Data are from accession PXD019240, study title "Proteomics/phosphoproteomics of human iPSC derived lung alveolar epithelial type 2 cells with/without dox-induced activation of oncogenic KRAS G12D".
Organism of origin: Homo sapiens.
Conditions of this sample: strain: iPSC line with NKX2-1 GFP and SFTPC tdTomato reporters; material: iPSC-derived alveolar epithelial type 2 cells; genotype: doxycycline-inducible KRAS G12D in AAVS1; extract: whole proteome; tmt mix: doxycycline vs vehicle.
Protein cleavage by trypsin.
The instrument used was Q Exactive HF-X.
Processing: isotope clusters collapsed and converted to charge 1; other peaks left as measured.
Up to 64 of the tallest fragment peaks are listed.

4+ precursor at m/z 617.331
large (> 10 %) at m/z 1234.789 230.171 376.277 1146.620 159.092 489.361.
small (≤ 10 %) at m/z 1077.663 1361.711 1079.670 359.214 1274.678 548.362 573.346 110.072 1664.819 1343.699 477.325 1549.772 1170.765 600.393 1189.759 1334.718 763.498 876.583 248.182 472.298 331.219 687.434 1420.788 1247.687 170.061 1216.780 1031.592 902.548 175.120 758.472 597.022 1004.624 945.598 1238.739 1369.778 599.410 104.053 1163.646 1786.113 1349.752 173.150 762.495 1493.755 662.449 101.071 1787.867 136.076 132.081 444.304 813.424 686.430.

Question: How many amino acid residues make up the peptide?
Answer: Number of residues: 15.

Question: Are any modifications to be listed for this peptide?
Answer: Yes; a TMT 6/10/11-plex tag on the N-terminus, a TMT 6/10/11-plex tag on K2 and a TMT 6/10/11-plex tag on K15.

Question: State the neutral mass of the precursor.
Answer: M = (m/z − 1.00728) × 4 = 2465.295 Da.

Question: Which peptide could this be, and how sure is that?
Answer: [+229.1629]-NK[+229.1629]SNEDQSMGNWQIK[+229.1629], firm, 99%

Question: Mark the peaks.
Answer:
y1 376.28
y2 489.36
b4 902.55
b5 1031.59
b6 1146.62
b7 1274.68
b8 1361.71
b10 1549.77
y3-H2O 599.41
y3-NH3 600.39
b8-H2O 1343.70
immonium Q 101.07
immonium M 104.05
immonium W 159.09
whole tag 230.17

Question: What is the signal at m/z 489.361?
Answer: The identity of the m/z 489.361 peak is y2: the last 2 residues (IK), charge 1+.